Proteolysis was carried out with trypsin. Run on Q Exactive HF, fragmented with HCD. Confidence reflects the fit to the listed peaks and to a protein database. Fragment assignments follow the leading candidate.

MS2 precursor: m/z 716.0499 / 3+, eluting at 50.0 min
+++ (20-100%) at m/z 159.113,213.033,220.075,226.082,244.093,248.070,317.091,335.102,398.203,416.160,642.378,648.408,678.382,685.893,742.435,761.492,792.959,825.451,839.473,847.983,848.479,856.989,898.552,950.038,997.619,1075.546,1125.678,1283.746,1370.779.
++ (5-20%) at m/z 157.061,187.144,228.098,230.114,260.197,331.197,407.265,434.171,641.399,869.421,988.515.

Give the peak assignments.
260.197 y2
407.265 y3
648.408 y6
761.492 y7
898.552 y8
997.619 y9
1125.678 y11
1283.746 y13
642.378 y13^2+
1370.779 y14
685.893 y14^2+
742.435 y15^2+
792.959 y16^2+
856.989 y17^2+
950.038 y19^2+
248.070 b2
335.102 b3
434.171 b4
847.983 y17-H2O^2+
848.479 y17-NH3^2+
317.091 b3-H2O
416.160 b4-H2O
220.075 a2
230.114 int. QT

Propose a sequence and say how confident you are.
SC[+57.0215]SVQTISGTGAVHLGALFIK
Confidence: near certain
Likely co-fragmented peptide: YSSHQPSSSLSYFSFLSPK/3 at m/z 717.01, with y3 331.197, y6 678.382, y7 825.451, y8 988.515, y9 1075.546